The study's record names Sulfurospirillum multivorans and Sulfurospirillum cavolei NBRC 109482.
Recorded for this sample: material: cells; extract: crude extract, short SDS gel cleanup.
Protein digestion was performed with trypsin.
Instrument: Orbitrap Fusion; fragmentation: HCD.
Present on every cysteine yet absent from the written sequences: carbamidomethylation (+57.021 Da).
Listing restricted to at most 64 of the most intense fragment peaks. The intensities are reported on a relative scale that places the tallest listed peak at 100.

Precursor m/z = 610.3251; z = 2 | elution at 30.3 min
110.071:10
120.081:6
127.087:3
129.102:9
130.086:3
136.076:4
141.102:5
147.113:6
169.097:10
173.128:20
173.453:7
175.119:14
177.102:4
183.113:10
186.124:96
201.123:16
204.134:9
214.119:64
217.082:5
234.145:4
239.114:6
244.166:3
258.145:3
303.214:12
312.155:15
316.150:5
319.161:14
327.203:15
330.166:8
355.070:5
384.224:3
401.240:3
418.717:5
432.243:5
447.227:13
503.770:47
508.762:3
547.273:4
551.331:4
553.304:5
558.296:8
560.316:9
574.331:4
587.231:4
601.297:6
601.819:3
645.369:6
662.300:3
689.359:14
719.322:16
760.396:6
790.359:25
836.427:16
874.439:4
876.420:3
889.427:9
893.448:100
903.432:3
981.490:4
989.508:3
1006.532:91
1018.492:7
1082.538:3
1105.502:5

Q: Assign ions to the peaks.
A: y1 175.12 | y2 303.21 | y4 560.32 | y5 689.36 | y6 836.43 | y6^2 418.72 | y7 893.45 | y7^2 447.23 | y8 1006.53 | y8^2 503.77 | y9^2 553.30 | b2 214.12 | b3 327.20 | b4 384.22 | y7-17 876.42 | y8-17 989.51 | a2 186.12 | int EK 258.15 | Imm-F 120.08

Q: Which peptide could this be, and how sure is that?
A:
1. NVLGFEQEKR: 0.99

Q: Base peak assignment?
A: m/z 893.448: y7, the last 7 residues (GFEQEKR), charge 1+.